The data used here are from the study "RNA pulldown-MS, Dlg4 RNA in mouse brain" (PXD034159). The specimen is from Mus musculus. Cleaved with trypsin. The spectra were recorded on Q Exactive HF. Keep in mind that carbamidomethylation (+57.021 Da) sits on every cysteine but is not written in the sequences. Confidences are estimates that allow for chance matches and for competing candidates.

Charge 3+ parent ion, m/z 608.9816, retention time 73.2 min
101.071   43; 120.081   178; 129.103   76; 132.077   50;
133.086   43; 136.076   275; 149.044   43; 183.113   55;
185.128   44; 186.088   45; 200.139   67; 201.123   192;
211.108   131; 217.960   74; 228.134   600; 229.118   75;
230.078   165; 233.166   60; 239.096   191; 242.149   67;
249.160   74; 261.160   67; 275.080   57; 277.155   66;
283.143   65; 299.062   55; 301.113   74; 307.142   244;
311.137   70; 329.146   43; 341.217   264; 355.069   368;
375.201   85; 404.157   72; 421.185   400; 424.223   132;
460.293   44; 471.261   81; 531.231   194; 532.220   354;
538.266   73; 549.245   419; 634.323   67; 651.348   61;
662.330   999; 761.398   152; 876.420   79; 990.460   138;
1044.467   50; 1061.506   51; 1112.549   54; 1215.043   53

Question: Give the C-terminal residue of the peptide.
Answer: Lysine, symbol K.

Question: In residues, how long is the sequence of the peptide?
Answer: 15 residues.

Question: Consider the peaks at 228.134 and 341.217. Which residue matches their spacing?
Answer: Delta = 113.083; match: leucine or isoleucine (L/I) (residue mass 113.084).

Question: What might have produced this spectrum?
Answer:
1. LNLFYLANDVIQNCK	near certain

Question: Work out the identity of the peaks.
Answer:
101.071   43 [imm. Q]; 120.081   178 [imm. F]; 129.103   76 [y1-H2O]; 132.077   50 [?];
133.086   43 [?]; 136.076   275 [imm. Y]; 149.044   43 [?]; 183.113   55 [?];
185.128   44 [internal LA]; 186.088   45 [internal AN]; 200.139   67 [a2]; 201.123   192 [?];
211.108   131 [b2-NH3]; 217.960   74 [?]; 228.134   600 [b2]; 229.118   75 [?];
230.078   165 [internal ND]; 233.166   60 [internal LF-CO]; 239.096   191 [?]; 242.149   67 [internal IQ];
249.160   74 [internal YL-CO]; 261.160   67 [internal LF]; 275.080   57 [internal NC]; 277.155   66 [internal YL];
283.143   65 [internal FY-CO]; 299.062   55 [?]; 301.113   74 [internal AND]; 307.142   244 [y2];
311.137   70 [internal FY]; 329.146   43 [internal NDV]; 341.217   264 [b3]; 355.069   368 [?];
375.201   85 [internal NLF]; 404.157   72 [y3-NH3]; 421.185   400 [y3]; 424.223   132 [internal LFY];
460.293   44 [?]; 471.261   81 [b4-NH3]; 531.231   194 [y4-H2O]; 532.220   354 [y4-NH3];
538.266   73 [internal NLFY]; 549.245   419 [y4]; 634.323   67 [b5-NH3]; 651.348   61 [b5];
662.330   999 [y5]; 761.398   152 [y6]; 876.420   79 [y7]; 990.460   138 [y8];
1044.467   50 [y9-NH3]; 1061.506   51 [y9]; 1112.549   54 [?]; 1215.043   53 [?]

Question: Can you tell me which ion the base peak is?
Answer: That's y5 at m/z 662.330, in other words the last 5 residues (IQNCK), charge 1+.

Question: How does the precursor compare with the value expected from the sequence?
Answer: The m/z should be 608.9819 in theory, so the error is -0.6 ppm.